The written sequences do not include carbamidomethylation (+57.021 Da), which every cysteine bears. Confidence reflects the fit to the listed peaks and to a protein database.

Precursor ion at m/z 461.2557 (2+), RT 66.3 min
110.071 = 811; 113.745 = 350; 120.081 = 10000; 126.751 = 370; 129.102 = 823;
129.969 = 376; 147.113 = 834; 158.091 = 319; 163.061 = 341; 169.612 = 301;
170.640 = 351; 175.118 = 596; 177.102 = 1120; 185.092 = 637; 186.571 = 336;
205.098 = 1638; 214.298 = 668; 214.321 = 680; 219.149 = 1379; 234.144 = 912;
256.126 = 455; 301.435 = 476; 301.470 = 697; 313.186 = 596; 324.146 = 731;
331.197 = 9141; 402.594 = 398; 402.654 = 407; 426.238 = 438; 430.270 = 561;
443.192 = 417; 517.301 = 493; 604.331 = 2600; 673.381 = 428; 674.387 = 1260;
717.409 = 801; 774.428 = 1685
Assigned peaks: 120.081 F immonium, 129.102 y1-H2O, 147.113 y1, 177.102 a2, 185.092 internal-PS, 205.098 b2, 234.144 y2, 313.186 y3-H2O, 331.197 y3, 430.270 y4, 517.301 y5, 604.331 y6, 717.409 y7, 774.428 y8
Peptide candidates:
#1 FGISSVPSK (99%)
PTMs: none
Elemental formula: C42H68N10O13
Calculated mass: 920.4967 Da
Mass error: +0.1 ppm
Bond coverage: 8 of 8
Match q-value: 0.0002
Protein's organism: Sus scrofa
Precursor neutral mass: 920.497 Da

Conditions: Sample origin: Sus scrofa domesticus. Protease: trypsin. Instrument and fragmentation method: Q Exactive HF, HCD.